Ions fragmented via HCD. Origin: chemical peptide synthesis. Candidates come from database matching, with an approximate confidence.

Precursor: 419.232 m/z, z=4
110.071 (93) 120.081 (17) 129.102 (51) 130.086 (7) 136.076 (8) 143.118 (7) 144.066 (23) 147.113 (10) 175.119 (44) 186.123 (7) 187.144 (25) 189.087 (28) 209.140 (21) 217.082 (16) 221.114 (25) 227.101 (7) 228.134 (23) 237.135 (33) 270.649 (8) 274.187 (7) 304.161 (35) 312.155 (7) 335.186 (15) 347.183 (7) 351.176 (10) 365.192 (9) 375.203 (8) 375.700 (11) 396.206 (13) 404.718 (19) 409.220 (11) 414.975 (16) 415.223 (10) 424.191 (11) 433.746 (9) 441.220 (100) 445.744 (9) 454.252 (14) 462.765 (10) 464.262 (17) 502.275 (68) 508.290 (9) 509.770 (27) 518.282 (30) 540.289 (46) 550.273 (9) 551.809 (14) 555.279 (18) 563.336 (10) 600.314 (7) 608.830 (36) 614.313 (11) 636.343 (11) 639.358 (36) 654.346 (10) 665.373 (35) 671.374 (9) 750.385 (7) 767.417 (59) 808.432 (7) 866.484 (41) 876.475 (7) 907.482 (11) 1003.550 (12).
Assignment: KDTLNVHVQVVHER
Reliability: high
Not ruled out: none found
Modifications: none | Elemental formula: C72H120N24O22 | Calculated mass: 1672.9009 Da | Explained intensity: 80% | Cleavages seen: 11 of 13 | Order not fixed by the main ion series: K1-T3
What each peak is:
y1: 175.119
y2: 304.161
y3: 441.220
y3++: 221.114
y4: 540.289
y4++: 270.649
y5: 639.358
y6: 767.417
y7: 866.484
y7++: 433.746
y8: 1003.550
y8++: 502.275
y8+++: 335.186
y9++: 551.809
y10++: 608.830
y11++: 665.373
b6: 671.374
b7: 808.432
b7++: 404.718
b8++: 454.252
b9++: 518.282
y3-NH3: 424.191
y6-NH3: 750.385
y6-H2O++: 375.203
y6-NH3++: 375.700
y10-NH3++: 600.314
b2-NH3: 227.101
b5-NH3: 555.279
b6-NH3: 654.346
b7-NH3++: 396.206
b8-NH3++: 445.744
b9-NH3++: 509.770
p-NH3++++: 414.975
internal DT-CO: 189.087
internal VH-CO: 209.140
internal DT: 217.082
internal LN: 228.134
internal VH: 237.135
internal NVH: 351.176
internal HVQ: 365.192
internal LNVH: 464.262
immonium H: 110.071
p-NH3++++ iso1: 415.223